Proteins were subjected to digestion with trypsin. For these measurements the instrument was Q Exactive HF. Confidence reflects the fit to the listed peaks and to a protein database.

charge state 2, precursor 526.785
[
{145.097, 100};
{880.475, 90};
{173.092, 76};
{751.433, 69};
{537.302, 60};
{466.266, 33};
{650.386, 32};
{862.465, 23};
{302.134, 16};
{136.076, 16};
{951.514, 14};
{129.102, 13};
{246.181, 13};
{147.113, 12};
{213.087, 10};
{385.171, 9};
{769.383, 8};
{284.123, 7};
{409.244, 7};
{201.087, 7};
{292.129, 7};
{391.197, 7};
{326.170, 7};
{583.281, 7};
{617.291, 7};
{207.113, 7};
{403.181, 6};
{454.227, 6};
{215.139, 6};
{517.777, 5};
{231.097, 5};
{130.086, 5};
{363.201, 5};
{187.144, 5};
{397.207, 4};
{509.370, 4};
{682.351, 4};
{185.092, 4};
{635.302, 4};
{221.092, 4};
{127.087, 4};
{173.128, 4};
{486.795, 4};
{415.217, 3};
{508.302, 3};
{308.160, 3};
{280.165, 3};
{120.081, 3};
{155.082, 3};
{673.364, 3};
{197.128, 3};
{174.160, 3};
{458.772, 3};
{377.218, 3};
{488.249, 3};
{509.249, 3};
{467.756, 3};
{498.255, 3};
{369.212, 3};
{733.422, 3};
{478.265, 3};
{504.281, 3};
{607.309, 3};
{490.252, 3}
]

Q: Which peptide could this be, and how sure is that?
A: TAETIAGYVK (0.99)

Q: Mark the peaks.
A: 129.102 y1-H2O, 130.086 y1-NH3, 136.076 Y immonium, 145.097 a2, 147.113 y1, 155.082 b2-H2O, 173.092 b2, 187.144 int TI-CO, 197.128 int TI-H2O, 201.087 int AE, 213.087 int ET-H2O, 215.139 int TI, 221.092 int GY, 231.097 int ET, 246.181 y2, 284.123 b3-H2O, 292.129 int AGY, 302.134 b3, 385.171 b4-H2O, 391.197 int AGYV, 403.181 b4, 409.244 y3, 415.217 int AETI, 466.266 y4, 498.255 b5-H2O, 517.777 precursor-H2O 2+, 537.302 y5, 650.386 y6, 733.422 y7-H2O, 751.433 y7, 862.465 y8-H2O, 880.475 y8, 951.514 y9

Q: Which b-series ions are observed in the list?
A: b2, b3 and b4.

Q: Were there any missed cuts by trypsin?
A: No missed sites.

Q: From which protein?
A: KxYKxGKxW signal peptide domain-containing protein (JH395_08310, A0AAX1K6T1, Lactiplantibacillus plantarum), residues 1727 to 1736; the same sequence is also encoded elsewhere (other genes: 3).

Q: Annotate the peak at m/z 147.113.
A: The ion y1 accounts for m/z 147.113: the last residue (K), charge 1+.